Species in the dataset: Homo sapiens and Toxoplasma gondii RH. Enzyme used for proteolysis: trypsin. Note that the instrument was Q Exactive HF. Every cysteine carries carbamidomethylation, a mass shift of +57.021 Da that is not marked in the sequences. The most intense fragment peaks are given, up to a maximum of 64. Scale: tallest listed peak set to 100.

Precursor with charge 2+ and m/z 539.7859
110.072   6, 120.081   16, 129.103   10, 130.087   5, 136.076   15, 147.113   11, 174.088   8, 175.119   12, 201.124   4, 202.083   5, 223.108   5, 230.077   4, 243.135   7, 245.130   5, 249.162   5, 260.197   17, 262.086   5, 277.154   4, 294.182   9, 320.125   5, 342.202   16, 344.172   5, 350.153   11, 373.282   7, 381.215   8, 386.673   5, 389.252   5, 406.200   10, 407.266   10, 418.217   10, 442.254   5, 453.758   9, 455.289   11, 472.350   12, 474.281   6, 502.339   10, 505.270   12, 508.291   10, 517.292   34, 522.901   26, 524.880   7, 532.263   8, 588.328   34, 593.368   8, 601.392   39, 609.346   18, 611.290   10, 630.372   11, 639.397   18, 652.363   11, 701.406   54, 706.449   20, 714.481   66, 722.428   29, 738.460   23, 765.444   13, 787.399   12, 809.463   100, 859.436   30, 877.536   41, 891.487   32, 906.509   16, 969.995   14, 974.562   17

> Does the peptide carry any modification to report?
No, nothing to report.

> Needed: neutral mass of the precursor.
Multiplying (m/z − 1.00728) by 2 gives a neutral mass of 1077.557 Da.

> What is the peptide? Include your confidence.
* GDPSLAMFLK	firm, 99%

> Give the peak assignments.
y1 = 147.113 | y2 = 260.197 | y3 = 407.266 | y5 = 609.346 | y6 = 722.428 | y7 = 809.463 | y8 = 906.509 | y8^2 = 453.758 | y1-H2O = 129.103 | y1-NH3 = 130.087 | internal AMF = 350.153 | imm. F = 120.081
Likely co-fragmented peptide: NSYLEVLLK, charge 2, m/z 539.81; its peaks: b2 = 202.083 | y3 = 373.282 | y4 = 472.350 | y5 = 601.392 | y6 = 714.481 | y7 = 877.536